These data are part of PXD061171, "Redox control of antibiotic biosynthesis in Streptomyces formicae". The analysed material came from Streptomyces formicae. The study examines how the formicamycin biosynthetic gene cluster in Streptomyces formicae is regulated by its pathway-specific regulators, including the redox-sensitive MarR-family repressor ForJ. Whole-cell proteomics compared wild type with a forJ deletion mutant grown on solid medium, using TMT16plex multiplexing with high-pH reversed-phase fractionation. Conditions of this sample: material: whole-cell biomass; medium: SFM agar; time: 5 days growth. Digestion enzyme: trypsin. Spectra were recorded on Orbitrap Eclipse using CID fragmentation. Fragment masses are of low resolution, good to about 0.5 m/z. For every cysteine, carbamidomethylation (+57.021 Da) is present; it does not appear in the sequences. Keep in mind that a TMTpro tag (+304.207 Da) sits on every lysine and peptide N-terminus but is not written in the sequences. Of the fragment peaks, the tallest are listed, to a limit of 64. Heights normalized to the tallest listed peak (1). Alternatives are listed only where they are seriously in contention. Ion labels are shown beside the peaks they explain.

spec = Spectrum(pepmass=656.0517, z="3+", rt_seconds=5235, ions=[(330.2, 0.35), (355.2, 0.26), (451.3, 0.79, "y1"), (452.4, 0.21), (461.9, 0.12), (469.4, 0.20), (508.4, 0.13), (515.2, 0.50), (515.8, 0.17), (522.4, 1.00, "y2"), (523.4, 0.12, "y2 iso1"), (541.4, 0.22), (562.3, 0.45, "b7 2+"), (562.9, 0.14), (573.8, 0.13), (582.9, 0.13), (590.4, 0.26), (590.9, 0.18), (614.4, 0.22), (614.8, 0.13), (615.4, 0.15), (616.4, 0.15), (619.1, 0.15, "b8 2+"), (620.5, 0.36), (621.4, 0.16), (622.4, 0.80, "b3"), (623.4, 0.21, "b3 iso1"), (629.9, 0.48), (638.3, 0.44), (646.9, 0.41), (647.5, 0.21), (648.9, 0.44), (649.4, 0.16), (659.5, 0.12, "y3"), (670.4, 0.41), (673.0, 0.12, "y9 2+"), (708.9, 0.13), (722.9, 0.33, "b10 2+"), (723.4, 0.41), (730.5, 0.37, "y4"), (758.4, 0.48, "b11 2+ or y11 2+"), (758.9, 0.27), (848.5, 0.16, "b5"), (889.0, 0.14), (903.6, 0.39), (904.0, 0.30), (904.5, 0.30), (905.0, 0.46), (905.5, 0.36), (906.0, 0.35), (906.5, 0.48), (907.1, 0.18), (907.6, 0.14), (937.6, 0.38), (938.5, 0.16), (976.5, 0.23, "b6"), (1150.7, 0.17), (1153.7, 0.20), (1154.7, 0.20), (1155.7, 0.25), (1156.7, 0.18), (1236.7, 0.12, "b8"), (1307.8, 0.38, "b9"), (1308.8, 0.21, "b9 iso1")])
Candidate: FGIPEQFLAHAK, 0.99
PTMs: only the fixed ones | Theoretical neutral mass: 1965.1333 Da | Precursor mass error: -0.0 ppm | Matched intensity: 33% | Bond coverage: 8 of 11